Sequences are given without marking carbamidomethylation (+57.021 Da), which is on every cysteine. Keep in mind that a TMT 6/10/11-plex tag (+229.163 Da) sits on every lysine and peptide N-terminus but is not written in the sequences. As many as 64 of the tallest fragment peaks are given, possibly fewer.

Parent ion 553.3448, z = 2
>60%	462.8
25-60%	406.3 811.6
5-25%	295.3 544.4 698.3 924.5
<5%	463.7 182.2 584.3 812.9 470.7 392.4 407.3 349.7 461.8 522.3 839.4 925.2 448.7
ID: QLLNILY 0.99
PTMs: only the fixed ones | Molecular formula: C50[13C]4H89N10[15N]O13 | Bond coverage: 4 of 6 | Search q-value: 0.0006 | Protein match: Alpha-1,4 glucan phosphorylase (PAPYR_3115, A0ABQ8UUU0) | Protein's organism: Paratrimastix pyriformis | Neutral mass: 1104.675 Da | Cleavage: one end was not made by the enzyme | Residues the ladder does not order: Q1-L3
Fragment matches: y1 = 182.2; y2 = 295.3; prec-H2O++ = 544.4; b3 = 584.3; b4 = 698.3; b5 = 811.6; b6 = 924.5

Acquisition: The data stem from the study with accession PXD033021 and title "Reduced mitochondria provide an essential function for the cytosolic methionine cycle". The sample under study is from Paratrimastix pyriformis. Experimental condition: material: cells; tmt channels: differential centrifugation subcellular fractions (LOPIT). Proteolytic enzyme: trypsin. Peptides were fragmented with CID and the spectra were recorded on Orbitrap Fusion. Expect fragment mass errors of up to 0.5 m/z.